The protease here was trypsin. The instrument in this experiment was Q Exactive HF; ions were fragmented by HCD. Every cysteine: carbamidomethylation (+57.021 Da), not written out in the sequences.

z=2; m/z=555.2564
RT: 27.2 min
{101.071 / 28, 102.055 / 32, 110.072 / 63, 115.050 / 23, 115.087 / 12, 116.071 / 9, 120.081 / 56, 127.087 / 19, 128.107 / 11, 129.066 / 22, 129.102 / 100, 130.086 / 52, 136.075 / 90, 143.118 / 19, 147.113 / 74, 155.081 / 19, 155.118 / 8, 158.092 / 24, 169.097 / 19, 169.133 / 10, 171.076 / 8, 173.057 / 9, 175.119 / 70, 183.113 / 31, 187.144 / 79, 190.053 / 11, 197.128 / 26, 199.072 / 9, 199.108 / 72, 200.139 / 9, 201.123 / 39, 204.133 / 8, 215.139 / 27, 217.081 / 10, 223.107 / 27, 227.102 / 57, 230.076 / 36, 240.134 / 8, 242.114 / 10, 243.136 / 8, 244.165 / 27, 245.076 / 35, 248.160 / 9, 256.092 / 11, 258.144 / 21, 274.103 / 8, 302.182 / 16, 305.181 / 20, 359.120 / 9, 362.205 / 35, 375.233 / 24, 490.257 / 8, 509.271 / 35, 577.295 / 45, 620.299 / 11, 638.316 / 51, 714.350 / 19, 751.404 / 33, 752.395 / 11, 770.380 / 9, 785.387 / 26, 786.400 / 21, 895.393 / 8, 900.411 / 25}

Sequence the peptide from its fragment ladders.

Precursor (2+) at m/z 555.2564: neutral mass 1108.498 Da.

From the C-terminus, the y series, with water plus one proton (19.018) as its origin:
y1 147.113: +128.095 = K
y2 248.160: +101.047 = T
y3 305.181: +57.021 = G
y4 362.205: +57.024 = G
y5 509.271: +147.066 = F
y6 638.316: +129.045 = E
y7 751.404: +113.088 = L/I
Beyond the last y ion, up to the whole peptide (MH+): 358.10 = an unresolved gap

Series: b; read from: N-terminus; start: a proton (1.007):
b 115.050: +114.043 = a mass that would fit N, or G + G
b 230.076: +115.026 = D
b 359.120: +129.044 = E

Result: {114.043}DELEFGGTK, incomplete where a mass is shown. L stands for leucine or isoleucine, which have the same mass.

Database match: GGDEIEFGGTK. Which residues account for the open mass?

Gap 114.043 -> GG (114.043)
Peptide mass: 1108.504 Da (calculated).

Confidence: confident
Explained peaks: 129.102 [y_1-H2O]; 147.113 [y_1]; 120.081 [imm F]; 130.086 [y_1-NH3]; 638.316 [y_6]; 230.076 [b_3]; 509.271 [y_5]; 362.205 [y_4]; 751.404 [y_7]; 102.055 [imm E]; 115.050 [b_2]; 305.181 [y_3]; 620.299 [y_6-H2O]; 248.160 [y_2]; 359.120 [b_4]